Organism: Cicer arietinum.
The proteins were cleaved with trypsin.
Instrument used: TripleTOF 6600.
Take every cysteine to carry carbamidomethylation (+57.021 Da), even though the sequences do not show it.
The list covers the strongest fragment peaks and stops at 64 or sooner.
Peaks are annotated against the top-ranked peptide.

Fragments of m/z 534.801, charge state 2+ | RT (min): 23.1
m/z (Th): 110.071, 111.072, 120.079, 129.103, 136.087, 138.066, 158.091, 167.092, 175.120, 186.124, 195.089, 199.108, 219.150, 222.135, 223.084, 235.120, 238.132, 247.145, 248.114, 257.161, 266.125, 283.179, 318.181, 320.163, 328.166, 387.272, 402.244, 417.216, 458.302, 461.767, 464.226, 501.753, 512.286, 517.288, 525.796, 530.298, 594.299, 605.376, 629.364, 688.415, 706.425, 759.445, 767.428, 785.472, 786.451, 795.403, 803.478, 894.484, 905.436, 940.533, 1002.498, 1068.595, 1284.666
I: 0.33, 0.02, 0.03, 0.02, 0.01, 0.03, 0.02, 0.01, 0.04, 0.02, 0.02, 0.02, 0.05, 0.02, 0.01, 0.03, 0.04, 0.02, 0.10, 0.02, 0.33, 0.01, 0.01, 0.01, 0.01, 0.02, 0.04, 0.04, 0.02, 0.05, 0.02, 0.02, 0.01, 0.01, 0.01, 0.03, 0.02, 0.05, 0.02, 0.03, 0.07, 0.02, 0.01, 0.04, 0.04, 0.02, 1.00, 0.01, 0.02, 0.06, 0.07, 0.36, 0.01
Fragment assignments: 175.120 -> y1 +R, 387.272 -> y3 +LV, 458.302 -> y4 +A, 605.376 -> y5 +F, 706.425 -> y6 +T, 803.478 -> y7 +P, 402.244 -> y7²⁺, 940.533 -> y8 +H, 266.125 -> b3 +AGH, 464.226 -> b5 +PT, 795.403 -> b8 +FAL, 894.484 -> b9 +V, 158.091 -> y1-NH3, 257.161 -> y2-NH3, 688.415 -> y6-H2O, 785.472 -> y7-H2O, 786.451 -> y7-NH3, 461.767 -> y8-H2O²⁺, 248.114 -> b3-H2O, 238.132 -> a3, 525.796 -> p-H2O²⁺, 1068.595 -> p, 167.092 -> int. GH-CO, 195.089 -> int. GH, 199.108 -> int. PT, 235.120 -> int. HP, 320.163 -> int. TFA, 417.216 -> int. PTFA, 530.298 -> int. PTFAL, 629.364 -> int. PTFALV, 110.071 -> Imm-H, 120.079 -> Imm-F
Plausible peptides:
1. AGHPTFALVR, probability 0.99
Molecular formula: C49H77N15O12; Calculated monoisotopic mass: 1067.5876 Da; Cleavages seen: 8 of 9; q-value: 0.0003; Order taken from the database: A1-G2